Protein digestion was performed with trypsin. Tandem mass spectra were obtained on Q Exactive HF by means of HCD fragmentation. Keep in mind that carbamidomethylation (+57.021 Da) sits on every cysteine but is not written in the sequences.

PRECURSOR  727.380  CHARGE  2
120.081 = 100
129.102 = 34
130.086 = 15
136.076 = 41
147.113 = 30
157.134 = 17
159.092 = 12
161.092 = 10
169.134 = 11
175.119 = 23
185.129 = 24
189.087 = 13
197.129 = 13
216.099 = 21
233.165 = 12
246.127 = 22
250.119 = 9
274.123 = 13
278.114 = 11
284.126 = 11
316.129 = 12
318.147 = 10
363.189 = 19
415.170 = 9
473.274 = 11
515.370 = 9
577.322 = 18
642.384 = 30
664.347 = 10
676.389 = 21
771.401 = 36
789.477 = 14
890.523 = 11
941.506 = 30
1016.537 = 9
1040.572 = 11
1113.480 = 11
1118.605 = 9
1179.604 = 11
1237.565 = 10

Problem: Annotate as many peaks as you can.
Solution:
| m/z | ion |
|---|---|
| 147.113 | y1 |
| 363.189 | y3 |
| 577.322 | y5 |
| 676.389 | y6 |
| 789.477 | y7 |
| 890.523 | y8 |
| 1118.605 | y10 |
| 189.087 | b2 |
| 129.102 | y1-H2O |
| 130.086 | y1-NH3 |
| 318.147 | b3-H2O |
| 161.092 | a2 |
| 120.081 | F immonium |

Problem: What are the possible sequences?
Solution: STFNNTIVTITDK [99%]

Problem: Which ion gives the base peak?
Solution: It is F immonium at m/z 120.081: the immonium ion of phenylalanine.

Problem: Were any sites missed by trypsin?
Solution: None were missed.

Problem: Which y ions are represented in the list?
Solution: y1, y3, y5, y6, y7, y8 and y10.